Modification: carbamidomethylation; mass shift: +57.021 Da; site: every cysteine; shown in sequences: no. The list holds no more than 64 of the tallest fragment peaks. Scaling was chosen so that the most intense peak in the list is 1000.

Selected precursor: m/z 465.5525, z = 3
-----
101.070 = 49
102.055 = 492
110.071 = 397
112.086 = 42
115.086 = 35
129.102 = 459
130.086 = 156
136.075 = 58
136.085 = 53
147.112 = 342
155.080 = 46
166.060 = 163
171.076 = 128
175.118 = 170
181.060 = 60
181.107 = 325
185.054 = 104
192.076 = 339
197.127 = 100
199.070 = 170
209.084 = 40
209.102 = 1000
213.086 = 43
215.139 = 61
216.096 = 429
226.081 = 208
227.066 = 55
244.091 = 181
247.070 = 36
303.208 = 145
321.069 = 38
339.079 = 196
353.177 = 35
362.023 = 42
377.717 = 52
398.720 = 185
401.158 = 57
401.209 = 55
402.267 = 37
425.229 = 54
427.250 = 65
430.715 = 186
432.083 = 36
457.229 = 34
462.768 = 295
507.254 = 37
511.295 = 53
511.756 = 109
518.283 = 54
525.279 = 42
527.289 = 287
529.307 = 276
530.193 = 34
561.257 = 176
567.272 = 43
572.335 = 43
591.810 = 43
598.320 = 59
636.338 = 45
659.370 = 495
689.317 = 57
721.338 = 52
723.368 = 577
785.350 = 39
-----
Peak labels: 147.112 [y1]; 303.208 [y2]; 529.307 [y4]; 511.756 [y8 2+]; 244.091 [b2]; 129.102 [y1-H2O]; 130.086 [y1-NH3]; 511.295 [y4-H2O]; 598.320 [y5-H3PO4]; 377.717 [y6-H3PO4 2+]; 427.250 [y7-H3PO4 2+]; 462.768 [y8-H3PO4 2+]; 527.289 [y9-H3PO4 2+]; 567.272 [y9-H2O 2+]; 591.810 [y10-H3PO4 2+]; 226.081 [b2-H2O]; 227.066 [b2-NH3]; 216.096 [a2]; 102.055 [imm. E]; 112.086 [imm. R-NH3]
Plausible peptides:
* NEEAVRS[Phospho]PERK 0.99
Calculated monoisotopic mass: 1393.6351 Da | Explained intensity: 39% | Observed mass: 1393.636 Da | Residues whose order the peaks leave open: N1-E2, A4-S7, P8-E9

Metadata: The sample analysed here came from Xenopus tropicalis. Experimental condition: material: embryos; time: stage 24; genotype: control morpholino injected; treatment: control morpholino. MS used: Q Exactive.